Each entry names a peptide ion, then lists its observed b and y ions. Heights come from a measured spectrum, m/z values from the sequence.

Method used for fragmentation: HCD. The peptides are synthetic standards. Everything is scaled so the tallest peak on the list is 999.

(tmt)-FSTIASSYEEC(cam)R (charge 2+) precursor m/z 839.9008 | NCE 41
175.119:789 y1
335.150:999 y2
377.239:470 b1
464.192:330 y3
464.271:450 b2
565.318:799 b3
593.235:100 y4
678.402:519 b4
749.440:420 b5
756.298:60 y5
836.472:220 b6
843.330:110 y6
923.504:150 b7
930.362:130 y7
1001.399:250 y8
1114.483:110 y9
1302.563:230 y11

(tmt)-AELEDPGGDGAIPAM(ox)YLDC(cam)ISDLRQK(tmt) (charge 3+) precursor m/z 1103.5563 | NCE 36
301.207:70 b1
376.276:60 y1
387.263:230 y4^2
430.250:160 b2
444.777:10 y5^2
488.293:10 y6^2
504.334:40 y2
543.334:90 b3
624.850:210 y8^2
660.435:20 y3
672.377:180 b4
682.364:20 y9^2
738.906:20 y10^2
773.519:190 y4
787.404:999 b5
820.437:30 y11^2
884.456:20 b6
888.546:20 y5
941.478:30 b7
975.578:60 y6
978.000:80 y14^2
998.499:30 b8
1088.662:20 y7
1098.571:40 y17^2
1113.526:110 b9
1170.548:60 b10
1241.585:210 b11
1248.693:80 y8
1261.633:30 y21^2
1354.669:120 b12
1363.720:60 y9
1476.804:30 y10
1639.868:20 y11
1954.993:10 y14

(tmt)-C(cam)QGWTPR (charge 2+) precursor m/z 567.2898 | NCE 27
175.119:418 y1
272.172:388 y2
373.219:134 y3
390.201:388 b1
518.259:179 b2
559.299:298 y4
575.281:164 b3
616.320:239 y5
744.379:253 y6
761.360:358 b4
862.408:999 b5

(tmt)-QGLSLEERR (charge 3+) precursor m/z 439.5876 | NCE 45
166.114:190 y2^2
175.119:949 y1
230.635:170 y3^2
295.156:10 y4^2
331.220:50 y2
351.698:20 y5^2
358.229:579 b1
395.214:30 y6^2
415.250:999 b2
460.263:30 y3
480.267:20 y8^2
528.334:300 b3
589.305:20 y4
615.366:170 b4
728.450:20 b5
789.421:20 y6
857.493:10 b6
959.527:20 y8
986.536:10 b7

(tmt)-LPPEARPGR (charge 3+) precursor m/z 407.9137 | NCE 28
165.100:40 y3^2
175.119:220 y1
232.140:20 y2
278.669:999 y5^2
329.193:220 y3
343.254:460 b1
391.717:80 y7^2
440.243:549 y8^2
440.307:40 b2
447.274:40 b6^2
524.311:40 b8^2
556.331:10 y5
666.402:240 b4
737.440:10 b5
782.427:40 y7
879.480:20 y8

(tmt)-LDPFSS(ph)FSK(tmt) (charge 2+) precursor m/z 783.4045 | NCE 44
343.254:270 b1
376.276:260 y1
458.281:999 b2
463.308:140 y2
555.334:40 b3
610.376:70 y3
702.402:50 b4
789.434:10 b5

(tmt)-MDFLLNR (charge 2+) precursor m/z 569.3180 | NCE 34
175.119:959 y1
289.162:90 y2
361.211:220 b1
402.246:70 y3
476.238:999 b2
515.330:60 y4
623.306:390 b3
662.398:669 y5
736.390:509 b4
777.425:130 y6
849.474:250 b5
963.517:150 b6

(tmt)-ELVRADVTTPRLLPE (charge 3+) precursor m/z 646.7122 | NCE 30
245.113:363 y2
364.237:91 b4^2
457.269:999 b6^2
1025.599:182 y9

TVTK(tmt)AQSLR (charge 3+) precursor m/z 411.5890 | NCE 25
175.119:50 y1
201.123:140 b2
302.171:10 b3
330.218:20 b4^2
375.235:70 y3
466.298:130 y6^2
503.294:80 y4
516.822:999 y7^2
566.356:30 y8^2
574.331:150 y5

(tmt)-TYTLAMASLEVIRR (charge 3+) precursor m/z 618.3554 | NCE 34
175.119:999 y1
272.190:380 y4^2
331.220:150 y2
336.711:80 y5^2
393.253:110 y6^2
436.769:160 y7^2
444.304:120 y3
472.288:140 y8^2
494.281:90 b2
537.808:100 y9^2
543.373:150 y4
573.327:100 y10^2
595.329:390 b3
629.869:100 y11^2
672.415:220 y5
680.392:100 y12^2
708.413:380 b4
761.924:200 y13^2
779.450:979 b5
785.499:100 y6
839.974:799 b13^2
872.531:180 y7
910.491:220 b6
943.568:70 y8
981.528:100 b7
1068.560:100 b8

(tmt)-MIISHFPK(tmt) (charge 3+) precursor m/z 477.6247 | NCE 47
237.168:130 y2^2
361.211:999 b1
376.276:629 y1
406.239:10 b5^2
473.328:939 y2
474.295:939 b2
587.379:470 b3
620.397:30 y3
674.411:320 b4

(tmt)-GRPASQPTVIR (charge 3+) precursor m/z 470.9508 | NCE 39
175.119:999 y1
222.150:172 b2^2
288.203:69 y2
293.190:172 y5^2
306.195:34 b4^2
349.711:103 b5^2
387.271:103 y3
413.740:448 b6^2
462.267:103 b7^2
488.319:207 y4
512.790:896 b8^2
562.325:758 b9^2
562.830:379 y10^2
585.372:930 y5
618.867:207 b10^2
698.415:34 b5
713.430:69 y6
800.462:138 y7
826.473:34 b6
871.500:34 y8
968.552:241 y9
1024.574:34 b8

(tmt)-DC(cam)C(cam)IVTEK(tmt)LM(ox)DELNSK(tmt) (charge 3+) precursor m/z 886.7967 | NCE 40
345.197:729 b1
376.276:999 y1
463.308:559 y2
505.228:340 b2
577.351:519 y3
665.258:819 b3
690.435:360 y4
732.883:649 b8^2
778.343:879 b4
789.425:260 b9^2
819.477:689 y5
877.411:849 b5
920.456:50 b11^2
934.504:380 y6
978.459:350 b6
1107.501:450 b7